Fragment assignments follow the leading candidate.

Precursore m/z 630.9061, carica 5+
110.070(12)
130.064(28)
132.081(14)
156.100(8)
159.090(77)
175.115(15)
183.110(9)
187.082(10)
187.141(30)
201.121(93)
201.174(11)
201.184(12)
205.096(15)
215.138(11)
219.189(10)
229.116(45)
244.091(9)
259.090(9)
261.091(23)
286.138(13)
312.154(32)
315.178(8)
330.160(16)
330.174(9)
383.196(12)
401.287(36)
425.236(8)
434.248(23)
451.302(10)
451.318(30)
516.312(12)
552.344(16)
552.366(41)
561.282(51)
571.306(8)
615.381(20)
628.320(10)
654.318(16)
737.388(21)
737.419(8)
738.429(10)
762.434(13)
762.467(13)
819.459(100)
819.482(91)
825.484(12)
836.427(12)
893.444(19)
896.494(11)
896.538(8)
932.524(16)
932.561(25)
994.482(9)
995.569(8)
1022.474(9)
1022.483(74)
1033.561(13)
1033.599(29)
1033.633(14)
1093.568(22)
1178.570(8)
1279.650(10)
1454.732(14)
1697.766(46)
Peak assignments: 110.070 is immonium H, 159.090 is immonium W, 244.091 is GAD internal, 286.138 is GEV internal, 383.196 is b4++, 434.248 is b1+, 451.318 is y1+, 552.366 is y2+, 561.282 is b8++, 571.306 is b2+, 628.320 is b3+, 654.318 is b9++, 738.429 is y3+, 825.484 is y4+, 836.427 is b5+, 893.444 is b6+, 896.494 is y5+, 994.482 is a7+, 995.569 is y6+, 1022.483 is b7+, 1454.732 is b10+, 1697.766 is b13+
Peptide: [+304.2054]-EHGHAGEVWFGADVMEVVASWTK[+304.2054] (confident, 99%)
Mods: an iTRAQ 8-plex tag on the N-terminus and an iTRAQ 8-plex tag on K23; Elemental formula: C129[13C]14H212N36[15N]2O40S; Precursor error: -28.9 ppm; Cleavages seen: 17 of 22; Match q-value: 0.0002; Observed mass: 3149.494 Da

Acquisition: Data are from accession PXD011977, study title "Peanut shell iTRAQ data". Organism(s): Arachis hypogaea. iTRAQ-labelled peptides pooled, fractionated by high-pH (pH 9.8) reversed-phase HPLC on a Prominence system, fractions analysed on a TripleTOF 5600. Recorded for this sample: run type: fraction series; material: shell; extract: high-pH reversed-phase peptide fraction; itraq channels: mixed treatment conditions. enzyme=trypsin. Spectra from TripleTOF 5600.